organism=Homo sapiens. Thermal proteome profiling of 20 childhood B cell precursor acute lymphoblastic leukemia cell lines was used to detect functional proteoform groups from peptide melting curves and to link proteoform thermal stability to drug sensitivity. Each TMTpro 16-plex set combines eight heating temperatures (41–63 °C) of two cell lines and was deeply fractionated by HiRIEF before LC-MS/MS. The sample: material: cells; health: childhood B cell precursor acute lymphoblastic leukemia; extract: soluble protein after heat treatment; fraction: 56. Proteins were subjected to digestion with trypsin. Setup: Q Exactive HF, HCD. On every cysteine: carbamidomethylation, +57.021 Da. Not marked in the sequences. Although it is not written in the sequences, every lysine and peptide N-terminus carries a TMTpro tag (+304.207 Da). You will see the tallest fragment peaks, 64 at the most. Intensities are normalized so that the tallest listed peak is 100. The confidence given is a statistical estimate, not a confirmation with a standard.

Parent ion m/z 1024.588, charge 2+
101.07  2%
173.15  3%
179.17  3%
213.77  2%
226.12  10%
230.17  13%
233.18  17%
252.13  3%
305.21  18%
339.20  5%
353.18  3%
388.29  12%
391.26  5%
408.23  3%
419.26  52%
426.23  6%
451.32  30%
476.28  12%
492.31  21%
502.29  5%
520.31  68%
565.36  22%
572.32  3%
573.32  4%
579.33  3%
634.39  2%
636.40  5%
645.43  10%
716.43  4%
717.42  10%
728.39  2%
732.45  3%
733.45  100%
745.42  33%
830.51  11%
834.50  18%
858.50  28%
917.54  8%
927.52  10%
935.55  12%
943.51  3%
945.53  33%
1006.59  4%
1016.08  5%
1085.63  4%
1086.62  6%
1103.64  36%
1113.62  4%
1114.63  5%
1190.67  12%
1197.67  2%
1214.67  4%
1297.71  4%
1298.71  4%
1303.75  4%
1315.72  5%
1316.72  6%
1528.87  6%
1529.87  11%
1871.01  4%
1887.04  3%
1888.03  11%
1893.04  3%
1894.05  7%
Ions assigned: y1+ = 451.32; y2+ = 565.36; y3+ = 636.40; y4+ = 733.45; y5+ = 834.50; y6+ = 935.55; y7+ = 1006.59; y8+ = 1103.64; y9+ = 1190.67; y10+ = 1303.75; y12+ = 1528.87; b1+ = 419.26; b2+ = 520.31; b4+ = 745.42; b5+ = 858.50; b6+ = 945.53; b8+ = 1113.62; b9+ = 1214.67; b10+ = 1315.72; y4-NH3+ = 716.43; y6-H2O+ = 917.54; y8-H2O+ = 1085.63; y8-NH3+ = 1086.62; b2-H2O+ = 502.29; b4-NH3+ = 728.39; b6-H2O+ = 927.52; b10-H2O+ = 1297.71; a1+ = 391.26; a2+ = 492.31; a4+ = 717.42; a5+ = 830.51; prec-NH3++ = 1016.08; internal PQ = 226.12; internal PQL = 339.20; internal PQLS = 426.23; imm Q = 101.07; tag ion = 305.21; b8+ isotope = 1114.63; b10-H2O+ isotope = 1298.71; b10+ isotope = 1316.72; y12+ isotope = 1529.87
Candidates: {"NTPQLSPATTPANK": "99%"}
Calculated monoisotopic mass: 2047.1559 Da | Share of listed intensity explained: 83% | Organism: Homo sapiens | Measured neutral mass: 2047.161 Da | Peptide ends: one end was not made by the enzyme